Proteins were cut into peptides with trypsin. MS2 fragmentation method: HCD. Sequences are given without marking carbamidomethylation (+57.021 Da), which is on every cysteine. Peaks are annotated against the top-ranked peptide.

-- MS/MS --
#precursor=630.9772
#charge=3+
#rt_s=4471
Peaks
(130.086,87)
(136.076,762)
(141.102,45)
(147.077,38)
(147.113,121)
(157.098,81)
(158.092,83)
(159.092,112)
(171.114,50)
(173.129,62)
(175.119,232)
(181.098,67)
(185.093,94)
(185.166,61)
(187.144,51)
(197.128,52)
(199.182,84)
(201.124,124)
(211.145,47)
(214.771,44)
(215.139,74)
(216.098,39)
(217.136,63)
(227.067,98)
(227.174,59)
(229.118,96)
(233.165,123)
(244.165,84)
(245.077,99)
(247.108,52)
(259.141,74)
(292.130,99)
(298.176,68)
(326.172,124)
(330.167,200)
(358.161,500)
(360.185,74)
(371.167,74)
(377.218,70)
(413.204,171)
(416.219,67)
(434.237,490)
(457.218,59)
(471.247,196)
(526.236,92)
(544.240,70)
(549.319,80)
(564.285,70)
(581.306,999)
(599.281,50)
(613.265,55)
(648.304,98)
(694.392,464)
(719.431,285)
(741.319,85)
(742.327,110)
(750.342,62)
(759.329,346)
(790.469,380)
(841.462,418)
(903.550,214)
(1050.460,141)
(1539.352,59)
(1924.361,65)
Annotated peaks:
175.119 y1
377.218 y3
434.237 y4
581.306 y5
694.392 y6
841.462 y7
185.093 b2
298.176 b3
413.204 b4
544.240 b5
759.329 b7
1050.460 b9
158.092 y1-NH3
259.141 y2-NH3
360.185 y3-NH3
564.285 y5-NH3
526.236 b5-H2O
613.265 b6-H2O
741.319 b7-H2O
157.098 a2
201.124 int. LD-CO
211.145 int. PL
216.098 int. SQ
229.118 int. LD
292.130 int. QY
326.172 int. PLD
136.076 imm Y
Sequence: SPLDMSQYQFLFGTTR, 0.99
Modifications: none | Precursor error: +6.1 ppm | Precursor neutral mass: 1889.910 Da | Order not shown by the fragments: S1-P2, S6-Q7, Y8-Q9